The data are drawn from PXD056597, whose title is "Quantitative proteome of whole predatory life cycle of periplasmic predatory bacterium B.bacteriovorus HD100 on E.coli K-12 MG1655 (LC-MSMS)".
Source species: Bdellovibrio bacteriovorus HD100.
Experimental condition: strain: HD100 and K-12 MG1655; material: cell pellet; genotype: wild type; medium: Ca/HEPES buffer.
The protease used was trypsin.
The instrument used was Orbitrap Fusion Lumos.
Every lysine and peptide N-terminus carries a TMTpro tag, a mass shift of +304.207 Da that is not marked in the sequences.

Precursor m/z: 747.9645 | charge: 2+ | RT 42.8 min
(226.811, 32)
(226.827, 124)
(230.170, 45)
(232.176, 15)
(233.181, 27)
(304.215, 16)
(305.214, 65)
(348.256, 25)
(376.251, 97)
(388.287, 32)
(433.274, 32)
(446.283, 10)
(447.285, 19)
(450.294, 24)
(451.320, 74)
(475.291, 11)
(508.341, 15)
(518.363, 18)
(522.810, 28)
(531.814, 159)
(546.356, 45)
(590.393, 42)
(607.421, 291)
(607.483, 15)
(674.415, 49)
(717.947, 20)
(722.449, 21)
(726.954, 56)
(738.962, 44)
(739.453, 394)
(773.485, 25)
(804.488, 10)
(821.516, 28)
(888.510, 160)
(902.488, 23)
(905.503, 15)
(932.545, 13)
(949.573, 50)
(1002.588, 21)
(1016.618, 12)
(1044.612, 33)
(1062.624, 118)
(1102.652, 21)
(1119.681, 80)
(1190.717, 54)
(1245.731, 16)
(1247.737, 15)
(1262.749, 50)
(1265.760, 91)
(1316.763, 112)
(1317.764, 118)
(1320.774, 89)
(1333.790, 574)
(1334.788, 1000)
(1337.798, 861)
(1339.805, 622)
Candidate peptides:
  AGIQVDRK - very high
Elemental formula: C53[13C]14H117N15[15N]4O18
Monoisotopic mass: 1493.9175 Da
Mass error: -2.0 ppm
Matched intensity: 28%
Backbone bonds with an ion: 7 of 7
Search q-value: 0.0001
Protein match: Large ribosomal subunit protein bL20 (rplT, Q6MMK3)
Organism: Bdellovibrio bacteriovorus
Peak labels: whole tag 305.214 | a1 348.256 | b1 376.251 | b2 433.274 | y1 451.320 | y5 2+ 475.291 | a3 518.363 | b7 2+ 522.810 | b3 546.356 | y2-NH3 590.393 | y2 607.421 | b4 674.415 | y3 722.449 | prec-H2O 2+ 738.962 | prec-NH3 2+ 739.453 | b5 773.485 | y4-NH3 804.488 | y4 821.516 | b6 888.510 | y5-NH3 932.545 | y5 949.573 | a7 1016.618 | b7 1044.612 | y7-NH3 1102.652 | y7 1119.681